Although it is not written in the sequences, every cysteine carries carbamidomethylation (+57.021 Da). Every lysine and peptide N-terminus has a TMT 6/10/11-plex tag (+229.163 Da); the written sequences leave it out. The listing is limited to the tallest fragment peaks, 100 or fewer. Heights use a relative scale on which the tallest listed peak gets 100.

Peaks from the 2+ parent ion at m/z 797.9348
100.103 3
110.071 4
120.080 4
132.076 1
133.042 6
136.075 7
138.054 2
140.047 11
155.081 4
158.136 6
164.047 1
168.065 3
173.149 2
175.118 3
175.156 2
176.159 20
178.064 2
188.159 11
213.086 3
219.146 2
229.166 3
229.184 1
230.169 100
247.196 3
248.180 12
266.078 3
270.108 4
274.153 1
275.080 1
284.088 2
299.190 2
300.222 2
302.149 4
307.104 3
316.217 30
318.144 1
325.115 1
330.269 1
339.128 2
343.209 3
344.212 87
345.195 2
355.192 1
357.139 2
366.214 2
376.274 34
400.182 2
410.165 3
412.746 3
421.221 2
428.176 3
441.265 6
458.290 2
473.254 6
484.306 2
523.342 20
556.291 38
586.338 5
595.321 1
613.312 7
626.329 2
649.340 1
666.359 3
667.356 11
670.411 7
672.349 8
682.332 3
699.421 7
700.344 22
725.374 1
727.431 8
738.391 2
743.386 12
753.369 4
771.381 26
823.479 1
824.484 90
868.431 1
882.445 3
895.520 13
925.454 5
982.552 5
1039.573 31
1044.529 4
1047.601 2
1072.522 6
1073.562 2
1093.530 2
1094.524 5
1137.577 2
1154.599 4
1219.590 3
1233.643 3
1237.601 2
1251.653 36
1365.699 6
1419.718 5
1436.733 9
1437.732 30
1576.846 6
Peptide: NPDGSAPGFFK (prob. 99%)
Precursor error: -0.4 ppm; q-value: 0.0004; Taxon: Nematostella vectensis; Observed mass: 1593.855 Da
Ions assigned: 120.080 -> imm(F) | 155.081 -> internal-PG | 213.086 -> internal-PD | 230.169 -> intact tag | 270.108 -> internal-PDG | 302.149 -> internal-PGF | 316.217 -> a1 | 344.212 -> b1 | 357.139 -> internal-PDGS | 376.274 -> y1 | 412.746 -> y5(2+) | 428.176 -> internal-PDGSA | 441.265 -> b2 | 523.342 -> y2 | 556.291 -> b3 | 613.312 -> b4 | 626.329 -> y10(2+) | 670.411 -> y3 | 672.349 -> a5 | 682.332 -> b5-H2O | 700.344 -> b5 | 727.431 -> y4 | 743.386 -> a6 | 753.369 -> b6-H2O | 771.381 -> b6 | 824.484 -> y5 | 868.431 -> b7 | 895.520 -> y6 | 925.454 -> b8 | 982.552 -> y7 | 1039.573 -> y8 | 1044.529 -> a9 | 1072.522 -> b9 | 1137.577 -> y9-NH3 | 1154.599 -> y9 | 1219.590 -> b10 | 1233.643 -> y10-H2O | 1251.653 -> y10

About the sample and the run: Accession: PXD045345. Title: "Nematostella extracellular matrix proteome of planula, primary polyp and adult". Sample organism: Nematostella vectensis. Conditions of this sample: material: decellularized mesoglea (extracellular matrix). The digestion used trypsin. What were the spectra measured on? Q Exactive.